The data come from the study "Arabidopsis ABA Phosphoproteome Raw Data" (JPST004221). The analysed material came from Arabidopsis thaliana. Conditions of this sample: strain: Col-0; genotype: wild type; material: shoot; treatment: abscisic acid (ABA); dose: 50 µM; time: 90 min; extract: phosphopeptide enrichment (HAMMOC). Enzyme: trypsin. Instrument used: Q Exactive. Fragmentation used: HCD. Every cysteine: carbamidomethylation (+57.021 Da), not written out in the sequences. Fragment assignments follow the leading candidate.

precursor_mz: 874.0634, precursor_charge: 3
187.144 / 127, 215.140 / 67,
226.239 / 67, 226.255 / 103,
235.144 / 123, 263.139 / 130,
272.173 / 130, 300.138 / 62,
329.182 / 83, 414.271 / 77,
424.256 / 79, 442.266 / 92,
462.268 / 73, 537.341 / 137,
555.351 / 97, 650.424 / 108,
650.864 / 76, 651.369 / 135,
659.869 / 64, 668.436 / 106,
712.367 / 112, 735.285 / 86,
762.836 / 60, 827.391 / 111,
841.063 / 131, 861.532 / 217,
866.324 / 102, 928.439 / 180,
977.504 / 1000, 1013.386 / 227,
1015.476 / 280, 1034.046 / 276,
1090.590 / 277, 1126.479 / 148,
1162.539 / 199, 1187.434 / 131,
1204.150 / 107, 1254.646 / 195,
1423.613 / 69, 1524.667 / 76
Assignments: 462.268 = y4; 712.367 = y6 +SY; 827.391 = y7 +D; 928.439 = y8 +T; 1015.476 = y9 +S; 1162.539 = y10 +F; 1423.613 = y13 +GGM(ox); 1524.667 = y14 +T; 762.836 = y14^2; 263.139 = b2 +YV; 235.144 = a2
Assignment: YVIAM(ox)GACTITGGM(ox)FSTDSYSTVR
Conf.: 90%
Could also be: n/a
Modified residues: oxidation on M5 and oxidation on M14 | Elemental formula: C111H174N28O39S3 | Theoretical neutral mass: 2619.1655 Da | Share of listed intensity explained: 24% | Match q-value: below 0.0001 | Protein: NAD(P)H-quinone oxidoreductase subunit K, chloroplastic (ndhK, P56756) | Measured neutral mass: 2619.168 Da
Apparently also in the isolation window: TLGGILLPSTAQSKPQGGEVVAVGEGR, charge 3, m/z 874.48; its peaks: 215.140 = b2; 329.182 = b4; 442.266 = b5; 555.351 = b6; 668.436 = b7; 1254.646 = y13